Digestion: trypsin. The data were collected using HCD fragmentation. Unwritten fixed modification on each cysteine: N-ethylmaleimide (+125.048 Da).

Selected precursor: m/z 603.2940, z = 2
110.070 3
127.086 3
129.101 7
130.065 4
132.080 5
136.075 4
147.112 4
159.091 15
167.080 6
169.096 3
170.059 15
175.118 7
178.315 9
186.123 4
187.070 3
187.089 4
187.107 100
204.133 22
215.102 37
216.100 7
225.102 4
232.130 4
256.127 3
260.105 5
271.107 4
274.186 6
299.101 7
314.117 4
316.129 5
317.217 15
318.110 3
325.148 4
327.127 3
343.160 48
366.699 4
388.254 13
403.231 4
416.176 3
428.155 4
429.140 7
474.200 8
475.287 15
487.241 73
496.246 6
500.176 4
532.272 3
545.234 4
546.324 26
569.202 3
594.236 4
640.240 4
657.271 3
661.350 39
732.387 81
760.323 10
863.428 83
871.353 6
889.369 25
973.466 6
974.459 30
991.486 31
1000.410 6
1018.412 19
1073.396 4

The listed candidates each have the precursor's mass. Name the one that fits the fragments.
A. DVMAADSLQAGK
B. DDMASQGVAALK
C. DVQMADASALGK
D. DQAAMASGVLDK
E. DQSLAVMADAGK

C; DVQMADASALGK.

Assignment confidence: 0.99
Peak identities: 129.101 y1-18 | 147.112 y1 | 186.123 y2-18 | 187.070 internal AD | 187.107 a2 | 204.133 y2 | 215.102 b2 | 260.105 internal QM | 317.217 y3 | 318.110 internal MAD | 325.148 b3-18 | 343.160 b3 | 366.699 y8(2+) | 388.254 y4 | 474.200 b4 | 475.287 y5 | 487.241 y10-18(2+) | 496.246 y10(2+) | 545.234 b5 | 546.324 y6 | 661.350 y7 | 732.387 y8 | 863.428 y9 | 871.353 b9-18 | 889.369 b9 | 973.466 y10-18 | 974.459 y10-17 | 991.486 y10